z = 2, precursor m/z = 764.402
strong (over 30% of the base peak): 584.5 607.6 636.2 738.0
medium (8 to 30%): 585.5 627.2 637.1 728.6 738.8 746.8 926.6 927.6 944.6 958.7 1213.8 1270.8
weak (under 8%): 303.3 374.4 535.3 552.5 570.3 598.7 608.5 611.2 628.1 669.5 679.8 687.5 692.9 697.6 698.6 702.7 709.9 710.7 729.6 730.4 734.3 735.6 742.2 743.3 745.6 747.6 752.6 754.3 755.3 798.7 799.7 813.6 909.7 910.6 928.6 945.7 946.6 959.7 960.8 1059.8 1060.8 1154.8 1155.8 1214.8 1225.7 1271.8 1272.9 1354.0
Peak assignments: 636.2 is y12++, 584.5 is y5, 607.6 is y11++, 944.6 is b9, 627.2 is y12-H2O++, 585.5 is y5 isotope, 958.7 is y8, 1270.8 is y12, 926.6 is b9-H2O, 1213.8 is y11, 1271.8 is y12 isotope, 697.6 is y6, 945.7 is b9 isotope, 959.7 is y8 isotope, 798.7 is y7, 1214.8 is y11 isotope, 730.4 is b7, 374.4 is y3, 1154.8 is b11, 303.3 is y2, 1059.8 is y9, 1225.7 is b12, 799.7 is y7 isotope, 698.6 is y6 isotope, 813.6 is b8-H2O, 1155.8 is b11 isotope, 552.5 is b6-H2O
Candidate: [Carbamidomethyl]-SLGPGTC[Carbamidomethyl]TLPLAQR, likely
Precursor neutral mass: 1526.789 Da

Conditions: The biological material was derived from Homo sapiens. The study compares the proteome of ruptured (ulcerated) regions of human carotid atherosclerotic plaques with stable plaque tissue from the same specimens, using the PROTOMAP approach. Sample details: material: carotid atherosclerotic plaque tissue; clinical group: carotid atherosclerosis; method: SDS-PAGE in-gel tryptic digest, label-free LC-MS/MS; fraction: gel band 1. Protein cleavage by trypsin. Method used for fragmentation: CID. The fragment scans are low resolution (about ±0.5 m/z).